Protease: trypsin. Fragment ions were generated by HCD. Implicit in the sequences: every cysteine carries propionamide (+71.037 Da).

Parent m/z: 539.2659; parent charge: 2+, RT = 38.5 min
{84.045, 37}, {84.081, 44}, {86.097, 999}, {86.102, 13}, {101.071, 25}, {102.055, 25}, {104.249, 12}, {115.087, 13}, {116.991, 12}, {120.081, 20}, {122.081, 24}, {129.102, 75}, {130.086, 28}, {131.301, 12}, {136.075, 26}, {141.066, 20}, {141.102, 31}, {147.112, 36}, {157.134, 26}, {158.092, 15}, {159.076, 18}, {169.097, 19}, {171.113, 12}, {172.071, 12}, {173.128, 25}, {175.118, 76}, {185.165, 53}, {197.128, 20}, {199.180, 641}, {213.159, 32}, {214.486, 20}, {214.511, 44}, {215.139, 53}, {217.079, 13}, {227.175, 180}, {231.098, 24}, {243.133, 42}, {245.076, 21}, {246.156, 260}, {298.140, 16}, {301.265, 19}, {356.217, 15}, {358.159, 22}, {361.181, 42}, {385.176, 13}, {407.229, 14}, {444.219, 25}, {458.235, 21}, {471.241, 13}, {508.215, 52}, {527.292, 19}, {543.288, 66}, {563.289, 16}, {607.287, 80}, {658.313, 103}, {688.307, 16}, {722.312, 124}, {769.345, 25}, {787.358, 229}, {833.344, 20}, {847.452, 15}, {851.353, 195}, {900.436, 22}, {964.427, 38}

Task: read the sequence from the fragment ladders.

The precursor, m/z 539.2659 with charge state 2+, has neutral mass 1076.517 Da.

For the y series, read from the C-terminus and start from water plus a proton (19.018):
y1 175.118: +156.100 = R
y2 246.156: +71.038 = A
y3 361.181: +115.025 = D
y4 508.215: +147.034 = M(+15.99)
y5 607.287: +99.072 = V
y6 722.312: +115.025 = D
y7 851.353: +129.041 = E
y8 964.427: +113.074 = L/I
Remaining mass between the last y ion and MH+: 113.10 = L/I

b ladder, read from the N-terminal end, beginning with a proton (1.007):
b2 227.175: +226.168 = a gap consistent with L/I + L/I
b3 356.217: +129.042 = E
b4 471.241: +115.024 = D

Peptide matched to the spectrum: LLEDVM[Oxidation]DAR, computed mass 1076.517 Da. Note that the steps do not separate L from I.

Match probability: 99%
Peak labels:
  86.097 immonium L/I
  199.180 a2
  246.156 y2
  787.358 y7-CH4SO
  851.353 y7
  227.175 b2
  722.312 y6
  658.313 y6-CH4SO
  607.287 y5
  175.118 y1
  543.288 y5-CH4SO
  215.139 internal LE-CO
  508.215 y4
  361.181 y3
  243.133 internal LE
  964.427 y8
  84.045 immonium E-H2O
  102.055 immonium E
  444.219 y4-CH4SO
  358.159 internal LED
  900.436 y8-CH4SO
  245.076 internal ED
  833.344 y7-H2O
  158.092 y1-NH3
  356.217 b3
  471.241 b4
  217.079 internal ED-CO